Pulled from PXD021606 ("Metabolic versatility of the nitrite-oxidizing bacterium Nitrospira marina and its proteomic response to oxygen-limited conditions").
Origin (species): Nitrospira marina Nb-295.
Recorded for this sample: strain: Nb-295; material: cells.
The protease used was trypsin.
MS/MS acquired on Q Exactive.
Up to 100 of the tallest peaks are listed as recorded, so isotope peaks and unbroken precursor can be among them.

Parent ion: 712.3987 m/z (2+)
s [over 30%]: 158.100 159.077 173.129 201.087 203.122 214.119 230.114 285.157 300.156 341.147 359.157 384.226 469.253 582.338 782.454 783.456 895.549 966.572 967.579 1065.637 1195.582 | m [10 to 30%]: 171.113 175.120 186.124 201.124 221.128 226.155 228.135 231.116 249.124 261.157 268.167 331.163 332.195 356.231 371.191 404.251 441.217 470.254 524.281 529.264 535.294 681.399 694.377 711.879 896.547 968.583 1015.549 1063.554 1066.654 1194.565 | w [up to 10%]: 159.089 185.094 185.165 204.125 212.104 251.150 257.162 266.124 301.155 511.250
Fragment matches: 966.57 [y10+] | 159.08 [b2+] | 359.16 [b4+] | 967.58 [y10+ M+1] | 782.45 [y8+] | 173.13 [internal TV-CO] | 469.25 [y5+] | 201.09 [internal AE] | 1065.64 [y11+] | 230.11 [b3+] | 341.15 [b4-H2O+] | 582.34 [y6+] | 300.16 [internal AEV] | 783.46 [y8+ M+1] | 231.12 [b3+ M+1] | 332.20 [y4+] | 201.12 [internal TV] | 261.16 [y3+] | 371.19 [internal AAEV] | 171.11 [internal VA] | 331.16 [a4+] | 186.12 [y2-H2O+] | 968.58 [y10+ M+2] | 529.26 [b6+] | 470.25 [y5+ M+1] | 511.25 [b6-H2O+] | 266.12 [internal HAG] | 251.15 [internal LH] | 212.10 [b3-H2O+]
Match: SAAEVALTVLHAGGK 99%
Modifications: none; Calculated monoisotopic mass: 1422.7831 Da; Precursor error: -0.2 ppm; Share of listed intensity explained: 59%; Measured neutral mass: 1422.783 Da